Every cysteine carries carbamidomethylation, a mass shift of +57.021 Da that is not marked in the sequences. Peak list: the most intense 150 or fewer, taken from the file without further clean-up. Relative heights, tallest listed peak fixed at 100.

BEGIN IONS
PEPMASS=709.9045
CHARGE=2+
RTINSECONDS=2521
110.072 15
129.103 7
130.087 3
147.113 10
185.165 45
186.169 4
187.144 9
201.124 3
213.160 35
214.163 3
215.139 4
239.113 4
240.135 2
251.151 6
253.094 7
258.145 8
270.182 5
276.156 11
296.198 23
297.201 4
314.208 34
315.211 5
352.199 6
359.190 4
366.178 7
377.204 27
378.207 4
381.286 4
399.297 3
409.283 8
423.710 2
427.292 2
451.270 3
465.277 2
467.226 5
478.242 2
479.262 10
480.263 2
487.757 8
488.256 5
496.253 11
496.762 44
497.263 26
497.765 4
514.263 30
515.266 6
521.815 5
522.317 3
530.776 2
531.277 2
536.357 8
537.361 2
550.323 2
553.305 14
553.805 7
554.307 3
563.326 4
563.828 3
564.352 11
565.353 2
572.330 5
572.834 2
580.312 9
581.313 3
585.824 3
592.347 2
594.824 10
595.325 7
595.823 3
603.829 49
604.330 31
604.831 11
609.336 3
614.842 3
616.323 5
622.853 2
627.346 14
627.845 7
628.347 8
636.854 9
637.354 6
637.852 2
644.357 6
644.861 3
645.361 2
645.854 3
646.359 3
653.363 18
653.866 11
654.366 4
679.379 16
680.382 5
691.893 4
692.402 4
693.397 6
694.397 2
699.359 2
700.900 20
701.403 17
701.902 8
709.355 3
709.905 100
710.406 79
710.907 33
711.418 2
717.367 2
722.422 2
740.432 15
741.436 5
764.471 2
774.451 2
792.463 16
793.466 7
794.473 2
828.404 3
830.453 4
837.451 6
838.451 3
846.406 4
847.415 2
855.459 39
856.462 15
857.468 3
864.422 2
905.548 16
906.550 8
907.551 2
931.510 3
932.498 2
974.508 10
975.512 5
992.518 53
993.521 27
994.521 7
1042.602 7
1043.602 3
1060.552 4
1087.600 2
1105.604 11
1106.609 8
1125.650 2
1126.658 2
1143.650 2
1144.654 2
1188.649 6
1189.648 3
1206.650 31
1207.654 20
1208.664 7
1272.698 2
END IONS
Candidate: IVTLHDIIHTEK - very strong, 99%
Chemical formula: C64H107N17O19; Monoisotopic mass: 1417.7929 Da; Backbone bonds with an ion: 11 of 11; Source protein: Cyclin-dependent kinase 16 (CDK16, Q00536); Protein positions: 223-234; Organism: Homo sapiens; Neutral mass: 1417.794 Da; Order taken from the database: none
Assignments:
ion	m/z
precursor++	709.91
precursor++ M+1	710.41
y8	992.52
y10++	603.83
a2	185.17
y8++	496.76
y7	855.46
b2	213.16
b3	314.21
precursor++ M+2	710.91
y10	1206.65
y10++ M+1	604.33
y4	514.26
y8 M+1	993.52
y3	377.20
y8++ M+1	497.26
b3-H2O	296.20
y10 M+1	1207.65
precursor-H2O++	700.90
y11++	653.36
precursor-H2O++ M+1	701.40
b8	905.55
b7	792.46
b6	679.38
y6	740.43
y7 M+1	856.46
immonium H	110.07
y9++	553.31
y5	627.35
y9	1105.60
y2	276.16
y11++ M+1	653.87
b5	564.35
y4-H2O	496.25
y10++ M+2	604.83
y10-H2O++	594.82
y1	147.11
internal LHDI	479.26
y8-H2O	974.51
b11++	636.85
internal TL-CO	187.14
y5 M+1	628.35
precursor-H2O++ M+2	701.90
y2-H2O	258.15
b4-H2O	409.28
y9 M+1	1106.61
b8 M+1	906.55
a5	536.36
y8-H2O++	487.76
y10-H2O++ M+1	595.33
y8 M+2	994.52
y9++ M+1	553.81
b7 M+1	793.47
y10 M+2	1208.66
y1-H2O	129.10
internal HD	253.09
b9	1042.60
internal LHD	366.18
y4 M+1	515.27
y11-H2O++	644.36
internal TLH	352.20
y7-H2O	837.45
b11++ M+1	637.35
internal LH	251.15
y10-H2O	1188.65
b10++	572.33
y6 M+1	741.44
internal TLHD	467.23
b3 M+1	315.21
b6 M+1	680.38
y8-H2O++ M+1	488.26
y8-H2O M+1	975.51
b10-H2O++	563.33
internal TL	215.14
y8++ M+2	497.77
y11++ M+2	654.37
y3-H2O	359.19
a2 M+1	186.17
b3-H2O M+1	297.20
y3 M+1	378.21
internal HT	239.11
y9++ M+2	554.31
internal VT	201.12
y1-NH3	130.09
y10-H2O M+1	1189.65
b9 M+1	1043.60
b10-H2O++ M+1	563.83
internal VTLH	451.27
y7-H2O M+1	838.45
b2 M+1	214.16
y10-H2O++ M+2	595.82
y5-H2O	609.34
a4	399.30
y7 M+2	857.47
y11-H2O++ M+1	644.86
y6-H2O	722.42
b11++ M+2	637.85
b4	427.29
b5 M+1	565.35
a5 M+1	537.36
b8 M+2	907.55
y9-H2O	1087.60
b7-H2O	774.45
internal LHDI M+1	480.26
b10-H2O	1125.65
b7 M+2	794.47
y11-H2O++ M+2	645.36
b11	1272.70
b10++ M+1	572.83
a7	764.47
b10	1143.65
b10 M+1	1144.65
b10-H2O M+1	1126.66

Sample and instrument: Sample from Homo sapiens. The spectra were recorded with HCD fragmentation.